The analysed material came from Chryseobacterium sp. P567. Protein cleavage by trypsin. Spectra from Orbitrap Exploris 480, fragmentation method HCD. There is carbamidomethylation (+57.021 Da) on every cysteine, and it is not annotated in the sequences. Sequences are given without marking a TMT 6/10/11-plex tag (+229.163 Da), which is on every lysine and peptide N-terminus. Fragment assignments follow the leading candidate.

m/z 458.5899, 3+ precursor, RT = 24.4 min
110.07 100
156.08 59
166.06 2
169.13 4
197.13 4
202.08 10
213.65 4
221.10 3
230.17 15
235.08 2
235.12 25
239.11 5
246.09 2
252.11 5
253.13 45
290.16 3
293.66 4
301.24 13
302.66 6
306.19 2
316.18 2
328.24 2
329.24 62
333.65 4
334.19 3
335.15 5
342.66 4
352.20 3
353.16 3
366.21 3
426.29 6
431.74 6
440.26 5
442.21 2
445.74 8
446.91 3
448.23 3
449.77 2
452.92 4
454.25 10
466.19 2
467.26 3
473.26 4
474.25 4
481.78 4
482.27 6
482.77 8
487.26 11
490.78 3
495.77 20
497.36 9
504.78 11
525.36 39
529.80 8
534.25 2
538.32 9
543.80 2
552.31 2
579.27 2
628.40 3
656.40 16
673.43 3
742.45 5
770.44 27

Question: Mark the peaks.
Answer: 156.08 is y1 +H; 253.13 is y2 +P; 366.21 is y3 +I; 467.26 is y4 +T; 302.66 is y5^2+ +H; 329.24 is b1 +V; 426.29 is b2 +P; 525.36 is b3 +V; 656.40 is b4 +M; 770.44 is b5 +N; 454.25 is b6^2+ +H; 504.78 is b7^2+ +T; 235.12 is y2-H2O; 293.66 is y5-H2O^2+; 445.74 is b6-NH3^2+; 495.77 is b7-H2O^2+; 552.31 is b8-H2O^2+; 301.24 is a1; 497.36 is a3; 628.40 is a4; 742.45 is a5; 452.92 is p-NH3^3+; 169.13 is int(PV-CO); 197.13 is int(PV); 221.10 is int(HT-H2O); 239.11 is int(HT); 246.09 is int(MN); 252.11 is int(NH); 334.19 is int(HTI-H2O); 335.15 is int(NHT-H2O); 352.20 is int(HTI); 353.16 is int(NHT); 442.21 is int(PVMN); 579.27 is int(PVMNH); 110.07 is H immonium; 230.17 is intact tag

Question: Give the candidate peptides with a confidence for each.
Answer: {"VPVMNHTIPH": 0.99}